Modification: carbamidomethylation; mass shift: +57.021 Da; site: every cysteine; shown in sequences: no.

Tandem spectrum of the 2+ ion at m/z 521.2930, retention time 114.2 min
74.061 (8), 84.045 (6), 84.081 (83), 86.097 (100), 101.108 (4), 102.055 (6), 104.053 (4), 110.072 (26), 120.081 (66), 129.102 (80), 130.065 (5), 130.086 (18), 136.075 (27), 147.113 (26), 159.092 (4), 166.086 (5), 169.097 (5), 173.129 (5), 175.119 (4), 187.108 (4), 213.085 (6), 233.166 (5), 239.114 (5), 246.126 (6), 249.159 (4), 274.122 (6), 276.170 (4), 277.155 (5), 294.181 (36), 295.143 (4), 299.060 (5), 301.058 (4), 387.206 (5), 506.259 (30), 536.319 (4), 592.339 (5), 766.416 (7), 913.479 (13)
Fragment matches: [(84.081, "immonium K-NH3"), (86.097, "immonium L/I"), (101.108, "a1"), (120.081, "immonium F"), (129.102, "y1-H2O"), (130.086, "y1-NH3"), (147.113, "y1"), (213.085, "PD internal"), (276.170, "b2"), (277.155, "y2-NH3"), (294.181, "y2"), (295.143, "FF internal"), (506.259, "y4"), (536.319, "b4"), (766.416, "y6"), (913.479, "y7")]
Top candidate: KFFLPDFK
Reliability: 99%
Other contenders: nothing close
Modified residues: none
Chemical formula: C54H76N10O11
Monoisotopic mass: 1040.5695 Da
Cleavages seen: 5 of 7
Measured neutral mass: 1040.571 Da
Order taken from the database: F3-L4, P5-D6

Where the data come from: Protease used: trypsin. Data acquired on Q Exactive Plus.